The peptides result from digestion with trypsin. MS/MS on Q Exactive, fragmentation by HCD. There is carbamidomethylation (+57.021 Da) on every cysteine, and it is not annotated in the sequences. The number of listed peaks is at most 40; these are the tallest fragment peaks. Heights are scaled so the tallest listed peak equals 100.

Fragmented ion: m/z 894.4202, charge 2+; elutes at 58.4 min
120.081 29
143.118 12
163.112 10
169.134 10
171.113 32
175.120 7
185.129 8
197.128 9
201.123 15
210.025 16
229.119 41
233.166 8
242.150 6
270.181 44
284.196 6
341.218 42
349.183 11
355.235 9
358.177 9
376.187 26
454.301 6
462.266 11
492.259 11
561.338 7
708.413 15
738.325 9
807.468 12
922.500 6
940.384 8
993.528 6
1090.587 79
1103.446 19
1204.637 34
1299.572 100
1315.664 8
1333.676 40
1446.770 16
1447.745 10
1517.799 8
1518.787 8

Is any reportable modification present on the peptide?
No, there is none to report.

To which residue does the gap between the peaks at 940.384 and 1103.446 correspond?
The residue mass of tyrosine (Y) is 163.063, which matches the gap of 163.062.

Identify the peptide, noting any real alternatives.
EVFIPVYSDMDVSMR
Confidence: confident, 99%

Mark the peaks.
[(120.081, "Imm-F"), (175.120, "y_1"), (201.123, "a_2"), (229.119, "b_2"), (358.177, "b_3-H2O"), (376.187, "b_3"), (492.259, "y_4"), (738.325, "y_6"), (940.384, "y_8"), (1103.446, "y_9"), (1299.572, "y_11")]

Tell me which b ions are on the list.
b2 and b3.